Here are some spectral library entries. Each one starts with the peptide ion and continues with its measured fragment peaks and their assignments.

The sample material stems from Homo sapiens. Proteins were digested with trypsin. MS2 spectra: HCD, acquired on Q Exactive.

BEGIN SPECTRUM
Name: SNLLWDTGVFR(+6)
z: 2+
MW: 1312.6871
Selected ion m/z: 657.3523
m/z       I         Annotation
101.0715  7
115.0506  3
120.0809  8         immonium F
129.1027  2
136.0759  3
137.1165  2
155.1272  4
157.0611  5
157.1334  4
159.0919  5         immonium W
167.0452  2
169.1333  4
174.0872  4         a2
181.1394  8         y1
185.0557  7         b2-NH3
185.1286  4
185.1652  6
197.1291  4
199.1804  9         int LL-CO
200.1397  2         int NL-CO
202.0824  100       b2
212.1032  7
227.1757  10        int LL
228.1346  2         int NL
252.1797  8
270.1442  6
287.1715  8         a3
297.1559  3         b3-H2O
298.1406  2         b3-NH3
309.2011  3
311.1819  4         y2-NH3
313.1867  5
315.1664  55        b3
325.1873  3
328.2065  4         y2
340.2588  2
383.2305  6
427.7300  6
428.2485  5         b4
484.2994  7         y4
520.2746  3
550.8496  6
559.3182  7
585.3457  40        y5
607.8429  3
614.3278  3         b5
682.3563  2         y6-H2O
700.3727  33        y6
736.4326  2
737.4385  2
757.3914  3
785.4367  2
828.4716  4
854.4524  16
868.4406  4         y7-H2O
869.4218  3         b8-H2O
885.4413  2
886.4528  81        y7
999.5359  39        y8
1001.5202 6
1020.5646 3
1100.6628 2
1112.6202 9         y9
1117.6299 9
END SPECTRUM
Confidence in the match: firm, 99%

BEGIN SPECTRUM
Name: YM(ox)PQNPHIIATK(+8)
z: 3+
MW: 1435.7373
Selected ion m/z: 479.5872
m/z       I         Annotation
110.0713  8         immonium H
115.0872  8
119.0496  4
120.0817  3
129.8675  3
136.0390  7
136.0760  72        immonium Y
137.1037  9
137.1167  13        y1-H2O
143.1184  15
155.1169  5
155.1275  13        y1
169.1344  4
171.1129  8
185.1638  5
197.1278  5
198.1245  7
203.1210  9
211.1447  6
219.1128  17
223.0658  4
226.1190  29
230.0816  100
235.1192  4
247.1086  8         b2-CH4SO
256.1753  12        y2
311.1066  6         b2
327.2121  10        y3
340.1614  15        int PQN
394.2503  4         y7 2+
440.2992  9         y4
461.2769  6
506.4156  4
506.7844  7         y9-NH3 2+
526.2883  4
546.8096  4
563.8283  18        y10 2+
574.2769  8         int PQNPH
657.3381  4
690.4324  11
726.4029  9
763.5054  7
787.5007  15        y7
788.3763  7
801.9082  4
843.3841  4
894.4249  4
901.5291  10        y8
1040.5580 5
END SPECTRUM
Confidence in the match: firm, 99%